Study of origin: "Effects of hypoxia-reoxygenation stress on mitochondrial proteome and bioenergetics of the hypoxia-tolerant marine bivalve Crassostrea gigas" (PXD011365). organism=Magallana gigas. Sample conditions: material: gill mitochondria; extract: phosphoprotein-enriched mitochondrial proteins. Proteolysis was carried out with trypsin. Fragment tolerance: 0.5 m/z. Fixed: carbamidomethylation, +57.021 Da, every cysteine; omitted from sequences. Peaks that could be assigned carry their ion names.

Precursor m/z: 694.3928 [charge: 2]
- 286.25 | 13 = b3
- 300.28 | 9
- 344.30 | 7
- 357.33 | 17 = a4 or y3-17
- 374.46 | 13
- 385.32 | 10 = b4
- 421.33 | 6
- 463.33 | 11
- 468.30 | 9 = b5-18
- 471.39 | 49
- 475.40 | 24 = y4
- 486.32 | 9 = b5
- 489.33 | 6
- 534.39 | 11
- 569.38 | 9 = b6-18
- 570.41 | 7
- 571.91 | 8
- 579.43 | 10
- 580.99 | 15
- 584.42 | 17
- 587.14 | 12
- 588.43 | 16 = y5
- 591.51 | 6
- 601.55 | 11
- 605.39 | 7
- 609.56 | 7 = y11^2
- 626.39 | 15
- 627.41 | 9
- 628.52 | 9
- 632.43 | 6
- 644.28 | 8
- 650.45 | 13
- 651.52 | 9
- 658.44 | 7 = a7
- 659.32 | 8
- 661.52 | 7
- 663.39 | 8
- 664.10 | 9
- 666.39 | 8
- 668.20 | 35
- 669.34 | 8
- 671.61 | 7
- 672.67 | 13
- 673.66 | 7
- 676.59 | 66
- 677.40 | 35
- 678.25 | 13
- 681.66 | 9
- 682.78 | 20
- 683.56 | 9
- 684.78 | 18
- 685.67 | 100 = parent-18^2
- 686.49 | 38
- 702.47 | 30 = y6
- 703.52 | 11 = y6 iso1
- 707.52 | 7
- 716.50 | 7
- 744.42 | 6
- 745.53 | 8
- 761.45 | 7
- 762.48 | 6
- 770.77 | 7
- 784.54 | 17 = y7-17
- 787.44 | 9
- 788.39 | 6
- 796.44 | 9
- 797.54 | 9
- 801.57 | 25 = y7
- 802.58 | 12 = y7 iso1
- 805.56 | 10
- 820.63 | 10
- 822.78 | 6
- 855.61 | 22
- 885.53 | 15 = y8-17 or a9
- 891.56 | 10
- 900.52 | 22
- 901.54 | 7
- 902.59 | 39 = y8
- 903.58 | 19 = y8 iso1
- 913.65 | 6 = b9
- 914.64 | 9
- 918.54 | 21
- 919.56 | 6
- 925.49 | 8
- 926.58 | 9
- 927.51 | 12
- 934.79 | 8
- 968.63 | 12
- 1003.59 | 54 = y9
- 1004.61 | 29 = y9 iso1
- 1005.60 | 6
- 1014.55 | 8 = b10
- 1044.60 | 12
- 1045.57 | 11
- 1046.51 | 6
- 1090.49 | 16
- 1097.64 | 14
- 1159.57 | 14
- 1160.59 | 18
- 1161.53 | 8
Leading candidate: LGDVTTVNLTNLK
ID confidence: 99%
Other possibilities: none in contention
Calculated monoisotopic mass: 1386.7718 Da; Precursor error: -0.6 ppm; Matched intensity: 34%; Backbone bonds with an ion: 9 of 12; Order taken from the database: L1-G2, N11-K13